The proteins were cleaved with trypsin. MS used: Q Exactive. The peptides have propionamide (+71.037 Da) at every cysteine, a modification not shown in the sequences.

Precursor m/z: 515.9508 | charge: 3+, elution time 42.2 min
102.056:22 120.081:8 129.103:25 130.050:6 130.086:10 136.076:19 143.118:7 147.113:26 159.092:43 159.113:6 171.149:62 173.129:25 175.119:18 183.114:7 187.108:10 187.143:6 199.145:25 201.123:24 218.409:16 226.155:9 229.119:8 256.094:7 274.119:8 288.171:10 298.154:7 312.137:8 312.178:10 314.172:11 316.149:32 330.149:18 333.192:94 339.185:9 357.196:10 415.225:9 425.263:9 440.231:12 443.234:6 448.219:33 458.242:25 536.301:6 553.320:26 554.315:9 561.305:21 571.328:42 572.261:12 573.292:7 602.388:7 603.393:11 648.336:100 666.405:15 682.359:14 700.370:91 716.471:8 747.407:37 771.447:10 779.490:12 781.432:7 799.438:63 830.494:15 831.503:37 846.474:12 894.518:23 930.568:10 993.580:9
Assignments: y1+ +K 147.11, y2+ +W 333.19, y3+ +D 448.22, y4+ +L 561.31, y5+ +S 648.34, y6+ +V 747.41, y7+ +V 846.47, b2+ +KP 226.16, b3+ +M 357.20, b4+ +T 458.24, b5+ +I 571.33, b6+ +E 700.37, b7+ +V 799.44, y1-H2O+ 129.10, y1-NH3+ 130.09, y7-NH3++ 415.23, b3-H2O+ 339.19, b4-H2O+ 440.23, b5-H2O+ 553.32, b6-H2O+ 682.36, b7-H2O+ 781.43, a7+ 771.45, int. VS-CO 159.11, int. VV-CO 171.15, int. SL-CO 173.13, int. SL-H2O 183.11, int. VS 187.11, int. VV 199.15, int. SL 201.12, int. EV 229.12, int. PMT-H2O 312.14, int. SLD 316.15, int. PMT 330.15, int. PMTI 443.23, imm. E 102.06, imm. W 159.09
Proposed peptides:
1. KPMTIEVVSLDWK (99%)
Modified residues: none
Molecular formula: C71H116N16O20S
Calculated mass: 1544.8273 Da
Mass error: +2.1 ppm
Intensity explained: 75%
Bonds covered: 11 of 12
Order not fixed by the main ion series: K1-P2